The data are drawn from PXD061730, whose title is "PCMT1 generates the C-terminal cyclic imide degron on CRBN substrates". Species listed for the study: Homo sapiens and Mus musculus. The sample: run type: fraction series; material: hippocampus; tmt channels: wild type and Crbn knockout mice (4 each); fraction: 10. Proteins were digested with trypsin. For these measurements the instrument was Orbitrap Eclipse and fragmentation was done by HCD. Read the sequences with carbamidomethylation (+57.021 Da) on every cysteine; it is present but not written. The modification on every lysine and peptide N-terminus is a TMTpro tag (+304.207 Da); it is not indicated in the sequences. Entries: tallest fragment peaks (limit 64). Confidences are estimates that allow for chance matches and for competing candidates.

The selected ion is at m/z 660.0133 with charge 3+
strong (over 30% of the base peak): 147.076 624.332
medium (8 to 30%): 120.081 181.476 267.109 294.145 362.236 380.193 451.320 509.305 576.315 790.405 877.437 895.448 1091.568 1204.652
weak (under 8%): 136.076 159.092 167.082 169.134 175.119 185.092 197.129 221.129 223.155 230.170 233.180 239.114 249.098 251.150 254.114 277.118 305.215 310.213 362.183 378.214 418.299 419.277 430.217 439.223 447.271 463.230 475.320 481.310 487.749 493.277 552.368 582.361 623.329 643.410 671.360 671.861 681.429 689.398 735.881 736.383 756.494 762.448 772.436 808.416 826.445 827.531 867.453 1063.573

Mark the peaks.
* 120.08 = F immonium
* 147.08 = y1
* 167.08 = internal PS-H2O
* 169.13 = internal PV-CO
* 185.09 = internal PS
* 197.13 = internal PV
* 223.16 = internal LH-CO
* 239.11 = internal HE-CO
* 249.10 = internal HE-H2O
* 251.15 = internal LH
* 267.11 = internal HE
* 277.12 = y2-NH3
* 294.15 = y2
* 305.22 = whole tag
* 310.21 = internal PVL
* 362.18 = internal LHE-H2O
* 362.24 = b1
* 380.19 = internal LHE
* 447.27 = internal PVLH
* 481.31 = a2
* 493.28 = internal LHEL
* 509.31 = b2
* 576.32 = internal PVLHE
* 624.33 = b3
* 671.36 = b10^2
* 671.86 = b10^2 13C
* 689.40 = internal PVLHEL
* 735.88 = b11^2
* 736.38 = b11^2 13C
* 790.41 = b5-H2O
* 808.42 = b5
* 867.45 = a6
* 877.44 = b6-H2O
* 895.45 = b6
* 1063.57 = a8
* 1091.57 = b8
* 1204.65 = b9

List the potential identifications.
1) GFDPSSPVLHELTFQ, probability 99%

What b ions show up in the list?
b1, b2, b3, b5, b6, b8, b9, b10 and b11.

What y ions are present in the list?
y1 and y2.

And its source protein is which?
Syntaxin-binding protein 1 (STXBP1, P61764, Homo sapiens), residues 236 to 250.

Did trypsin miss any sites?
The peptide contains none.